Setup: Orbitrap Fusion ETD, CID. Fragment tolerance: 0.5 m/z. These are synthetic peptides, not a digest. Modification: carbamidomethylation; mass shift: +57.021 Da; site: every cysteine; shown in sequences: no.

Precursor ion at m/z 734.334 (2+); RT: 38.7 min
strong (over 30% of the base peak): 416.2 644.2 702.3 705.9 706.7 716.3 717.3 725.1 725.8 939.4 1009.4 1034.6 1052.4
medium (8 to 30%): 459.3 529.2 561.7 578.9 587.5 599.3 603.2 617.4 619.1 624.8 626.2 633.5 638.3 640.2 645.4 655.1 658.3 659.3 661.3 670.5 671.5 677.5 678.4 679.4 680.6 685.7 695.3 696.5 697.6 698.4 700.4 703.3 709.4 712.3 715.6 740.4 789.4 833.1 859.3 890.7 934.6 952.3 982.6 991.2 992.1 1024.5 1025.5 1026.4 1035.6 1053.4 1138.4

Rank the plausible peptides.
TDIEGYMELPDGK
Estimated probability: 99%
Close rivals: nothing close

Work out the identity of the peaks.
y4	416.2
b4	459.3
y5	529.2
y11^2	626.2
y6	658.3
b6-H2O	661.3
b6	679.4
parent-H2O^2	725.1
y7	789.4
b8	939.4
y8	952.3
y9	1009.4
b9	1052.4
b9+i	1053.4
y10	1138.4